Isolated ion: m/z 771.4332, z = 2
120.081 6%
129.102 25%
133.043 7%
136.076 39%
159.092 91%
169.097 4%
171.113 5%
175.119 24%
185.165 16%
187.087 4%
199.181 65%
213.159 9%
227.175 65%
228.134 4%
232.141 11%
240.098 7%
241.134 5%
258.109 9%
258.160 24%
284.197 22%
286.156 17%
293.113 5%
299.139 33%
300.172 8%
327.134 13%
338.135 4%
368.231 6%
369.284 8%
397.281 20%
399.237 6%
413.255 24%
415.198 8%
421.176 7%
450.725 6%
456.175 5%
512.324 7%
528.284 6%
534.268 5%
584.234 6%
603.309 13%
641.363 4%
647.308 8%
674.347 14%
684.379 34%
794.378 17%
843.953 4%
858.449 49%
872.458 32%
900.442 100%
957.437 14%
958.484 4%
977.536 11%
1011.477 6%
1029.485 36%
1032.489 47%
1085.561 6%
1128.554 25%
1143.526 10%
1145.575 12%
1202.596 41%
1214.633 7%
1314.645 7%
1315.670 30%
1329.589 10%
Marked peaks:
y1+	175.119
y2+	232.141
y6+	684.379
y8+	872.458
y9+	1032.489
y10+	1145.575
y11+	1202.596
y12+	1315.670
b2+	227.175
b4+	397.281
y10-NH3+	1128.554
a2+	199.181
a4+	369.284
internal ILG	284.197
immonium C(cam)	133.043
Likeliest peptide: IILGLC(+57.02)TSPQNLGR
Probability: 90%
PTMs: carbamidomethylation on C6
Monoisotopic mass: 1540.8395 Da
Cleavages seen: 8 of 13
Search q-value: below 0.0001
From protein: PatA-like N-terminal domain-containing protein (MXAN_2693, Q1D8W3)
Location: 187-200
Taxon: Myxococcus xanthus
Neutral mass: 1540.852 Da
Order not fixed by the main ion series: T7-S8, P9-L12
Another precursor seems to contribute: LLWVEPEAPTTER [z=2] - b3+ 413.255, b4+ 512.324, y5+ 603.309, b5+ 641.363, y6+ 674.347, y8+ 900.442, y9+ 1029.485

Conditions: Taxon: Myxococcus xanthus DK 1622. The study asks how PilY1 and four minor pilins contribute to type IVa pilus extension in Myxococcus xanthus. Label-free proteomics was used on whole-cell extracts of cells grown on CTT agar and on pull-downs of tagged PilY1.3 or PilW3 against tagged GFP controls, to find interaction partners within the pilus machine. Recorded for this sample: strain: DK1622 derivative. The digesting enzyme was trypsin. Spectra from Q Exactive.